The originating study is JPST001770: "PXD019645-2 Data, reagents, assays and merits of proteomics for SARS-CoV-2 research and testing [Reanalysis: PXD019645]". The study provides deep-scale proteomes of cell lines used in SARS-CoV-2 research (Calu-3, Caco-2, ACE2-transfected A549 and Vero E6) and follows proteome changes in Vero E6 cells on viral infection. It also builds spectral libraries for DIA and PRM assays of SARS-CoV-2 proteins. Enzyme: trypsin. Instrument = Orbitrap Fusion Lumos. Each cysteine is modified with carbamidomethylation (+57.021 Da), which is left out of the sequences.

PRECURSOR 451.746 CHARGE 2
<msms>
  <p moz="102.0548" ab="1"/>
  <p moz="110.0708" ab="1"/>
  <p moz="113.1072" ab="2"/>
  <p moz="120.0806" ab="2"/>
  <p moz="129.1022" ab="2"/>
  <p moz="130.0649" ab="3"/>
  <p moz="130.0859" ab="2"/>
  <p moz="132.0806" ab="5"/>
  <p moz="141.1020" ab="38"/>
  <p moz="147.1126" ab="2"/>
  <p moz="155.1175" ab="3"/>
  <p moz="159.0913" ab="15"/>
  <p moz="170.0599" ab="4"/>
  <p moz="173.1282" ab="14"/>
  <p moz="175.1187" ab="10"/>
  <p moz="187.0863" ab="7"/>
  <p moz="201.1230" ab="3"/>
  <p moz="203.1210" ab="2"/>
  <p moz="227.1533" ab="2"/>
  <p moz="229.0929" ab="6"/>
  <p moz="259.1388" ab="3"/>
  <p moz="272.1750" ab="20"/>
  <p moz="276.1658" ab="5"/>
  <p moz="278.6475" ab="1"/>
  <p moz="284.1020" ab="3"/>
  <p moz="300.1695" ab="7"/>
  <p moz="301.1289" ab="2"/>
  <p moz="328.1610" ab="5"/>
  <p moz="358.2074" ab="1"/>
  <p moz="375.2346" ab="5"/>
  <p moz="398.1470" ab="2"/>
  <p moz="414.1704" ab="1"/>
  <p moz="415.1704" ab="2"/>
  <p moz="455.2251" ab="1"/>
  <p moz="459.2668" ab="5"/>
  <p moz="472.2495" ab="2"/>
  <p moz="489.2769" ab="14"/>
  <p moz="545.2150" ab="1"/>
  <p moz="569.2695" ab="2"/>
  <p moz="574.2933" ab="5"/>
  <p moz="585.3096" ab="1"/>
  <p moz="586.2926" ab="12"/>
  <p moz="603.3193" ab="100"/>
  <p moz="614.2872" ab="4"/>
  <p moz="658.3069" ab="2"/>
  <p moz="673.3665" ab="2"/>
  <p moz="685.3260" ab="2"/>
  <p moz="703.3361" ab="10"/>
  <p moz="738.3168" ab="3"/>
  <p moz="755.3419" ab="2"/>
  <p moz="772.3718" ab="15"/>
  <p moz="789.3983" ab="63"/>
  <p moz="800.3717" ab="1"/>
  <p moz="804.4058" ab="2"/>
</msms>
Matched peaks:
159.0913	immonium W
173.1282	internal VT-CO
175.1187	y1
201.1230	internal VT
229.0929	internal NN
259.1388	y2-NH3
272.1750	a2
276.1658	y2
300.1695	b2
301.1289	internal WN
328.1610	internal NNV
358.2074	y3-NH3
375.2346	y3
415.1704	internal WNN
472.2495	y4-NH3
489.2769	y4
585.3096	y5-H2O
586.2926	y5-NH3
603.3193	y5
772.3718	y6-NH3
789.3983	y6
Ranking:
* IWNNVTR (0.99)
Modifications: none; Molecular formula: C40H63N13O11; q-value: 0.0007; Measured neutral mass: 901.477 Da